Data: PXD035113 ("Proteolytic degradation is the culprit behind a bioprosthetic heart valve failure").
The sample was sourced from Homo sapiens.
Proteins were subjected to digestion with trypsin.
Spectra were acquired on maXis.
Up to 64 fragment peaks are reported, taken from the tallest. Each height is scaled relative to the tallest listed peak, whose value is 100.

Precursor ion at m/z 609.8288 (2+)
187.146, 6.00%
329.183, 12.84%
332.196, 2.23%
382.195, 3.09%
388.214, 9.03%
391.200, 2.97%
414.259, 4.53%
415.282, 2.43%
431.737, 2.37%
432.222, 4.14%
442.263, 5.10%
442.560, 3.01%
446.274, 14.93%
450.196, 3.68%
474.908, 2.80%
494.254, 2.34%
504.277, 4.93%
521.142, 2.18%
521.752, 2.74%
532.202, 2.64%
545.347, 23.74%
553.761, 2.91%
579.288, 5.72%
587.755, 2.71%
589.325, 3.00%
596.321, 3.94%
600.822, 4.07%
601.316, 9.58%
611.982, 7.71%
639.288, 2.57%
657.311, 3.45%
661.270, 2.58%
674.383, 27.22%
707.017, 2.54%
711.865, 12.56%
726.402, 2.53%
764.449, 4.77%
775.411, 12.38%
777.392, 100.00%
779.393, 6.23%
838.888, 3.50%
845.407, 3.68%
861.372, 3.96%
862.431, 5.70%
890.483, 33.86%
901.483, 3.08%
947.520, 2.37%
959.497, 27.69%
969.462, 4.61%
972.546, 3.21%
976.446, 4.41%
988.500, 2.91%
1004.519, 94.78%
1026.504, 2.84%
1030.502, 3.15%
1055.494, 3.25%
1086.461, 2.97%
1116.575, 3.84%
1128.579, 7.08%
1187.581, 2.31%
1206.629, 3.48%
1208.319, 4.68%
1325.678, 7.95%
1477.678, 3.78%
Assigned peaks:
446.274  y4
545.347  y5
674.383  y6
777.392  y7
890.483  y8
1004.519  y9
329.183  b3
442.263  b4
494.254  y9-NH3^2
187.146  a2
600.822  precursor-H2O^2
601.316  precursor-NH3^2
Plausible peptides:
#1 TLNICEVGTIR: very high, 99%
Molecular formula: C51H91N15O17S
Share of listed intensity explained: 58%
Backbone bonds with an ion: 6 of 10
Species: Homo sapiens
Observed mass: 1217.643 Da